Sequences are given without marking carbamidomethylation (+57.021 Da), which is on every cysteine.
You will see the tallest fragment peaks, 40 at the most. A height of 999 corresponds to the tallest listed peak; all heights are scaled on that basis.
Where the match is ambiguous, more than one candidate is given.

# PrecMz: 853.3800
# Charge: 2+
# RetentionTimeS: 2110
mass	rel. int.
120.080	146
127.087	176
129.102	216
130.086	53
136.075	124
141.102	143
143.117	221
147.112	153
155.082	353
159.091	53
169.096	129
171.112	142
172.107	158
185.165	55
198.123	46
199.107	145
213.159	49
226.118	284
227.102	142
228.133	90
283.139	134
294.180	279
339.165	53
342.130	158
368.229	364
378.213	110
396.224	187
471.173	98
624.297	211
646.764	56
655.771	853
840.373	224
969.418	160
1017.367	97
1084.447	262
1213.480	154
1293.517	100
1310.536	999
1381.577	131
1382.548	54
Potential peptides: {"GLGPAPEDESESNEFK": "high, 99%"}
Theoretical neutral mass: 1704.7479 Da | Error: -1.4 ppm | Intensity explained: 89% | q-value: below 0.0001 | Protein: Uncharacterized protein (PTTT1_LOCUS48261, A0A8J9SFK3) | Species: Phaeodactylum tricornutum | Order taken from the database: G1-L2, S10-E11, S12-E14
Peak annotations: [(147.112, "y1"), (294.180, "y2"), (624.297, "y5"), (840.373, "y7"), (969.418, "y8"), (1084.447, "y9"), (1213.480, "y10"), (1310.536, "y11"), (655.771, "y11++"), (1381.577, "y12"), (171.112, "b2"), (228.133, "b3"), (396.224, "b5"), (129.102, "y1-H2O"), (130.086, "y1-NH3"), (1293.517, "y11-NH3"), (646.764, "y11-H2O++"), (378.213, "b5-H2O"), (143.117, "a2"), (368.229, "a5"), (127.087, "int(GP-CO)"), (141.102, "int(PA-CO)"), (155.082, "int(GP)"), (169.096, "int(PA)"), (199.107, "int(PE-CO)"), (226.118, "int(GPA)"), (227.102, "int(PE)"), (342.130, "int(PED)"), (471.173, "int(PEDE)"), (120.080, "F immonium")]

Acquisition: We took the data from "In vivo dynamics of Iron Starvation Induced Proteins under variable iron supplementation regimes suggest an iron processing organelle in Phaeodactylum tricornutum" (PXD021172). The sample is from Phaeodactylum tricornutum. The sample: material: cells. The digestion used trypsin. The measurements were made on Q Exactive Plus.